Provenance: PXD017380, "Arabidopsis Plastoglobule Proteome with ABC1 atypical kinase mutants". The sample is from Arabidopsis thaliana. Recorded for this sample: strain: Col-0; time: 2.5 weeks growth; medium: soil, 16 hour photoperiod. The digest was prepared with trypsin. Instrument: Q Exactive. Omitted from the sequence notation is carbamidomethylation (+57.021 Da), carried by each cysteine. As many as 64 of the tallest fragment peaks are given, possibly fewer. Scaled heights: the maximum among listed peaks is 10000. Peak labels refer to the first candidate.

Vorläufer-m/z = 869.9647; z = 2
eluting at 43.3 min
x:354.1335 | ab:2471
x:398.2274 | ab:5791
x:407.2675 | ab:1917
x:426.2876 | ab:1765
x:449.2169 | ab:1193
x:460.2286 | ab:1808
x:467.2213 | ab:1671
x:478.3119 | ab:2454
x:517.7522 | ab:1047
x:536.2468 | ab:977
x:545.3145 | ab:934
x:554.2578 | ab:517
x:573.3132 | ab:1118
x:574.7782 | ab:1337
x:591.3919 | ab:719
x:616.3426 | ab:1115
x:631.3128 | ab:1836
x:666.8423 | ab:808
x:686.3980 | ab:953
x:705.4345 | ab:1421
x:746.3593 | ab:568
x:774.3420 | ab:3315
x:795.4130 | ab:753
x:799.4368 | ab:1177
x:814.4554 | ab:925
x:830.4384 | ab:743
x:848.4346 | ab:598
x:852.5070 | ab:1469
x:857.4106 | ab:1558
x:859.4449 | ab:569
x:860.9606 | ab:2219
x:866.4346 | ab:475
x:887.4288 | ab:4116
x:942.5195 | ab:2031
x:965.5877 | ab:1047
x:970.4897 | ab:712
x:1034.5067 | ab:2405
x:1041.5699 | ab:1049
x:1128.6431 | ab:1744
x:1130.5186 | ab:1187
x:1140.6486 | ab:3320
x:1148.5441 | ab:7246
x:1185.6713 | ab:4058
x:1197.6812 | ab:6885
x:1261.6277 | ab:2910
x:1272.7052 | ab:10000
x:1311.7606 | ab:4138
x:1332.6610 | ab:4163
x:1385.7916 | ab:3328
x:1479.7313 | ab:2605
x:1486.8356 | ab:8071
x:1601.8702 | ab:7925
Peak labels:
ion	m/z
y3 +FLK	407.2675
y4 +A	478.3119
y5 +I	591.3919
y6 +N	705.4345
y7 +F	852.5070
y8 +L	965.5877
y9 +Y	1128.6431
y10 +G	1185.6713
y11 +S	1272.7052
y12 +I	1385.7916
y13 +T	1486.8356
y14 +D	1601.8702
b4	467.2213
b5 +S	554.2578
b7 +GY	774.3420
b8 +L	887.4288
b9 +F	1034.5067
b9 2+	517.7522
b10 +N	1148.5441
b10 2+	574.7782
b11 +I	1261.6277
b11 2+	631.3128
b12 +A	1332.6610
b12 2+	666.8423
b13 +F	1479.7313
b4-H2O	449.2169
b5-H2O	536.2468
b10-H2O	1130.5186
precursor-H2O 2+	860.9606
Ranking: {"HDTISGYLFNIAFLK": "99%"}
Chemical formula: C83H123N19O22 | Error: +3.4 ppm | Share of listed intensity explained: 67% | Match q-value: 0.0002 | Order not fixed by the main ion series: L14-K15